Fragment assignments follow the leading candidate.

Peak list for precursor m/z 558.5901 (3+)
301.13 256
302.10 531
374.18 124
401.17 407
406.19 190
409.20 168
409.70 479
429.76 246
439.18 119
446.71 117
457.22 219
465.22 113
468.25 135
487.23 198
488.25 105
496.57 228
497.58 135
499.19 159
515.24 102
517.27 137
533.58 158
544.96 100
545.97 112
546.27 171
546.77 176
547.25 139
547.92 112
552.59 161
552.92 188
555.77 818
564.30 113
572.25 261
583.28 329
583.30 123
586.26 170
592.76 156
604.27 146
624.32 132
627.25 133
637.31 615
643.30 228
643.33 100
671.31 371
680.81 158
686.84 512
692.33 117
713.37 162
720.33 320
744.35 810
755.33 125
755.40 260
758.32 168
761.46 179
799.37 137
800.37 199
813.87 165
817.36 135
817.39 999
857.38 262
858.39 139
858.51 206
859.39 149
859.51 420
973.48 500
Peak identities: 468.25 y4+, 583.28 y5+ +D, 720.33 y6+ +H, 817.39 y7+ +P, 409.20 y7++, 973.48 y9+ +GV, 555.77 y10++ +H, 637.31 y11++ +Y, 686.84 y12++ +V, 744.35 y13++ +D, 302.10 b3+ +GED, 401.17 b4+ +V, 758.32 b7+ +YHG, 857.38 b8+ +V, 799.37 y7-H2O+, 546.77 y10-H2O++, 547.25 y10-NH3++, 755.33 b14-H2O++, 552.59 p-H2O+++, 552.92 p-NH3+++, 301.13 internal YH, 457.22 internal VYHG
Potential peptides:
#1 GEDVYHGVPHDYTGK - secure, 99%
Modifications: none
Formula: C74H104N20O25
Share of listed intensity explained: 52%
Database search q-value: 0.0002

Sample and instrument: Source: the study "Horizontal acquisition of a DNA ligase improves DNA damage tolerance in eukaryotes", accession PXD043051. Organism: Adineta vaga. The sample: material: whole animal soluble protein extract. Protease used: trypsin. The measurements were made on timsTOF Pro.